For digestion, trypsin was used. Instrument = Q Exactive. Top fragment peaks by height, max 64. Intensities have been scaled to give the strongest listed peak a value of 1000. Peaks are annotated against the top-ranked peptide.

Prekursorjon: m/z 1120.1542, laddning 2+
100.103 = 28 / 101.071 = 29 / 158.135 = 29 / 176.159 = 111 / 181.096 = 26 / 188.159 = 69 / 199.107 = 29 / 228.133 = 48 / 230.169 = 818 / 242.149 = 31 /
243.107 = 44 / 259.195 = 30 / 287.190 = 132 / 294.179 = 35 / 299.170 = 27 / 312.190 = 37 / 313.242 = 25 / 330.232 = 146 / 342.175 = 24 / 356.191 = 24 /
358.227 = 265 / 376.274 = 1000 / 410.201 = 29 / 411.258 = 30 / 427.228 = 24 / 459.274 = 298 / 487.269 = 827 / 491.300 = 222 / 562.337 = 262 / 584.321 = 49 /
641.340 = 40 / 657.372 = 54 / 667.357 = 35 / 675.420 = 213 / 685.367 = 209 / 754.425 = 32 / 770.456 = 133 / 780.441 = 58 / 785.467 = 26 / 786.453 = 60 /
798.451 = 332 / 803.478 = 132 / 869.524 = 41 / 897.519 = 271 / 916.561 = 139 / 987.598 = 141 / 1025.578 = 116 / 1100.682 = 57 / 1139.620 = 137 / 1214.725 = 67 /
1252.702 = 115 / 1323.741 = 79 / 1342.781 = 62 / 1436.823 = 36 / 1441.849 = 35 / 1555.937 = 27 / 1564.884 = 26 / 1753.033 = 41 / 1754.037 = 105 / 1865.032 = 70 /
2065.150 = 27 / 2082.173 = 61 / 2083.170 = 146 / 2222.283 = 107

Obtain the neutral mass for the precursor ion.
M = (m/z − 1.00728) × 2 = 2238.294 Da.

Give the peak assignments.
376.274 = y1 +K(+229.16) | 491.300 = y2 +D | 562.337 = y3 +A | 675.420 = y4 +L | 803.478 = y5 +Q | 916.561 = y6 +L | 987.598 = y7 +A | 1100.682 = y8 +L | 1214.725 = y9 +N | 1342.781 = y10 +Q | 1441.849 = y11 +V | 1753.033 = y14 +PTL | 287.190 = b1 +(+229.16)-G | 358.227 = b2 +A | 487.269 = b3 +E | 584.321 = b4 +P | 685.367 = b5 +T | 798.451 = b6 +L | 897.519 = b7 +V | 1025.578 = b8 +Q | 1139.620 = b9 +N | 1252.702 = b10 +L | 1323.741 = b11 +A | 1436.823 = b12 +L | 1564.884 = b13 +Q | 785.467 = y5-H2O | 786.453 = y5-NH3 | 1865.032 = y15-NH3 | 667.357 = b5-H2O | 780.441 = b6-H2O | 259.195 = a1 | 330.232 = a2 | 459.274 = a3 | 657.372 = a5 | 770.456 = a6 | 869.524 = a7 | 181.096 = int. PT-H2O | 199.107 = int. PT | 228.133 = int. VQ | 242.149 = int. LQ | 243.107 = int. QN | 294.179 = int. PTL-H2O | 299.170 = int. NLA | 312.190 = int. PTL | 342.175 = int. VQN | 356.191 = int. QNL | 411.258 = int. PTLV | 427.228 = int. QNLA | 101.071 = Q immonium | 230.169 = whole tag

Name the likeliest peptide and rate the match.
(+229.16)-GAEPTLVQNLALQLADK(+229.16) 99%

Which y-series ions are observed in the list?
y1, y2, y3, y4, y5, y6, y7, y8, y9, y10, y11 and y14.

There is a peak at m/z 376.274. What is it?
m/z 376.274 is y1: the last residue (K), charge 1+.

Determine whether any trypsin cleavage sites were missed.
None present.